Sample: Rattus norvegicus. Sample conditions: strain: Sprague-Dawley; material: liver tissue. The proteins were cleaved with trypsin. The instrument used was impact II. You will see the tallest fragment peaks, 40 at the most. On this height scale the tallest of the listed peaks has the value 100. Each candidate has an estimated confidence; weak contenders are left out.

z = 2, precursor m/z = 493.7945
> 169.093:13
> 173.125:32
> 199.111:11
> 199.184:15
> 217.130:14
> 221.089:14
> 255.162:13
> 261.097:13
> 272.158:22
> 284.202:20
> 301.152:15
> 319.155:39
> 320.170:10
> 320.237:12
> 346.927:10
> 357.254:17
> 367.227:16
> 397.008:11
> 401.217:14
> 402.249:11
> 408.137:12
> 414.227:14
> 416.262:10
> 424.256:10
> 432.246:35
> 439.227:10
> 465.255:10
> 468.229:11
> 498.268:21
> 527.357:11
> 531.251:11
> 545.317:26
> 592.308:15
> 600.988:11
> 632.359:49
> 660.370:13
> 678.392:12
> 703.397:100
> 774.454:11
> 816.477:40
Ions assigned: y3 +GDK at 319.16, y4 +L at 432.25, y6 +SI at 632.36, y7 +A at 703.40, y8 +L at 816.48, b3 +GLL at 284.20, y3-H2O at 301.15, y4-H2O at 414.23, b5-H2O at 424.26, int(LAS) at 272.16
Peptide call: GLLASILGDK (very strong)
PTMs: none
Formula: C44H79N11O14
Theoretical neutral mass: 985.5808 Da
Precursor error: -6.4 ppm
Explained intensity: 46%
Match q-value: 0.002
Cleavage: one end was not made by the enzyme